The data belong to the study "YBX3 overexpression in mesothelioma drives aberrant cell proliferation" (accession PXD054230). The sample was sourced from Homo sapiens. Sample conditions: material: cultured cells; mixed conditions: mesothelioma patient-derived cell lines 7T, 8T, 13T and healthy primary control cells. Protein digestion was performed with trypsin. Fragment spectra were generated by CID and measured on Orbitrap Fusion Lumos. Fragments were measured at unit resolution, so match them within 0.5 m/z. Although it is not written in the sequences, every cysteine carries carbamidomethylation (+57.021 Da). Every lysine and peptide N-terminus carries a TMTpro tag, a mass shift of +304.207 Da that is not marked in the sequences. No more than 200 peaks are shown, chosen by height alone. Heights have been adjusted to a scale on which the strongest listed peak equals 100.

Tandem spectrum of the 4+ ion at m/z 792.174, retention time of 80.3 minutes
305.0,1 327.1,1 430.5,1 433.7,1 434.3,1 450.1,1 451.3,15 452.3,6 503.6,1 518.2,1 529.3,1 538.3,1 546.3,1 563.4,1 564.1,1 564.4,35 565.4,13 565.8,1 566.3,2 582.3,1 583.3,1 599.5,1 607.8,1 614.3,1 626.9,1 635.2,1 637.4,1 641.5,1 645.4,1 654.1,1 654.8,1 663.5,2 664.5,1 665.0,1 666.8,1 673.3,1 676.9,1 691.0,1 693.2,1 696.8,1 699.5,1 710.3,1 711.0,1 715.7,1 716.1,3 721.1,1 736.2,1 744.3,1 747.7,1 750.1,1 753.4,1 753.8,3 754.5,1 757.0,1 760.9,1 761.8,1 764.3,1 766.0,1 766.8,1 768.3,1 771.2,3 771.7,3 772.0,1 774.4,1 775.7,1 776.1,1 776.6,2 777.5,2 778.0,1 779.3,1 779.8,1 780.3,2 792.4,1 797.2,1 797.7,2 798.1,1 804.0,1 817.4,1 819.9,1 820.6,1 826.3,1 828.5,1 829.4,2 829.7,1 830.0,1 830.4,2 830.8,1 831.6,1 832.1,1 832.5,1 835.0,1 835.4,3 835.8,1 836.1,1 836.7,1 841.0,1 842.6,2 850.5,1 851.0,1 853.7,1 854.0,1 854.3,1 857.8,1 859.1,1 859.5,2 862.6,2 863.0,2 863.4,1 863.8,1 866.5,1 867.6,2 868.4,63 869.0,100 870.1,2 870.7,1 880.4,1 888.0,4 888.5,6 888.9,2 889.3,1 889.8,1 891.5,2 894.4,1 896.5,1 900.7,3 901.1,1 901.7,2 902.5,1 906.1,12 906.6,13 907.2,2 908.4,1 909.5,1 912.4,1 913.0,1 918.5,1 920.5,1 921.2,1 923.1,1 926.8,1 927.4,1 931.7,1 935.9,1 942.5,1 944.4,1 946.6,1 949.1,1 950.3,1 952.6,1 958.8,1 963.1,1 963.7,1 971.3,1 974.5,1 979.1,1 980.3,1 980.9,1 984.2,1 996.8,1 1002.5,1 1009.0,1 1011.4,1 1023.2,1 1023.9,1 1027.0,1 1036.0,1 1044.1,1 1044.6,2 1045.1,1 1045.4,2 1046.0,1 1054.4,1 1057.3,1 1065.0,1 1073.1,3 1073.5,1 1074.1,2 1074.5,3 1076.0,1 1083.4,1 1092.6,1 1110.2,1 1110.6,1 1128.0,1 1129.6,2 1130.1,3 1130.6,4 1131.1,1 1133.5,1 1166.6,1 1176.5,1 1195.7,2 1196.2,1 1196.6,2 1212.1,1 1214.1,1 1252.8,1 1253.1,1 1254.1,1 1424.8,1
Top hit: EKPSYDTETDPSEGLMNVLK
How sure: secure
Mods: only the fixed ones
Monoisotopic mass: 3164.6733 Da
Matched intensity: 40%
Bond coverage: 9 of 19
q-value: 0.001
Annotated peaks: 451.3 [y1+], 452.3 [y1+ isotope], 564.4 [y2+], 565.4 [y2+ isotope], 663.5 [y3+], 664.5 [y3+ isotope], 753.8 [y11++], 869.0 [y13++], 888.0 [b10++], 891.5 [y5-NH3+], 1044.6 [b13++], 1073.1 [b14++], 1129.6 [b15++]